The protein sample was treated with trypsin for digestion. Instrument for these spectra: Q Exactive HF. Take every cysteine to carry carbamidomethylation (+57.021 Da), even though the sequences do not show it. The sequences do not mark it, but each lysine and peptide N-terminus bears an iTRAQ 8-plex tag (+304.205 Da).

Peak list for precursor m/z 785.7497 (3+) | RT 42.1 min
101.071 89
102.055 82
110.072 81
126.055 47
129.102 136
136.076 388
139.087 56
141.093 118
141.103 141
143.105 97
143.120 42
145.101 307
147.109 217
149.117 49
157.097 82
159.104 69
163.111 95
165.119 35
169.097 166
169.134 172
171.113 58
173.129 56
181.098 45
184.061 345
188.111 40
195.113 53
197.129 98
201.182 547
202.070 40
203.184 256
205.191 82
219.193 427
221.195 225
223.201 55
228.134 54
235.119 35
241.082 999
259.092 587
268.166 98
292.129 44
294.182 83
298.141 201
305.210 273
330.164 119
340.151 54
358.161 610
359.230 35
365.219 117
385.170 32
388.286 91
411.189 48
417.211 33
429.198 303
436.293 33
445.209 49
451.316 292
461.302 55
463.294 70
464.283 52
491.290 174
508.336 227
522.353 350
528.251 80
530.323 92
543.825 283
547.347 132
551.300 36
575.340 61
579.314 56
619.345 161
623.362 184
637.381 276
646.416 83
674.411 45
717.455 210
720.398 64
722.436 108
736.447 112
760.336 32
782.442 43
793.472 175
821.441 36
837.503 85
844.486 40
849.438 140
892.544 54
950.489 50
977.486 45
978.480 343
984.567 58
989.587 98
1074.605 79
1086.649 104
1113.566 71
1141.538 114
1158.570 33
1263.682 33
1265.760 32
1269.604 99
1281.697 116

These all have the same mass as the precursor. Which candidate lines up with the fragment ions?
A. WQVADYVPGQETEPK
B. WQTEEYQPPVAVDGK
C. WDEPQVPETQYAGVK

Final answer: B, WQTEEYQPPVAVDGK.

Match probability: 99%
Peaks accounted for: [(101.071, "imm. Q"), (102.055, "imm. E"), (136.076, "imm. Y"), (268.166, "int. PVA"), (294.182, "int. PPV"), (305.210, "cleaved tag"), (365.219, "int. PPVA"), (451.316, "y1"), (463.294, "a1"), (464.283, "int. PPVAV"), (491.290, "b1"), (508.336, "y2"), (543.825, "y8++"), (579.314, "int. PPVAVD"), (619.345, "b2"), (623.362, "y3"), (720.398, "b3"), (722.436, "y4"), (793.472, "y5"), (821.441, "a4"), (849.438, "b4"), (892.544, "y6"), (950.489, "a5"), (978.480, "b5"), (989.587, "y7"), (1086.649, "y8"), (1141.538, "b6"), (1269.604, "b7")]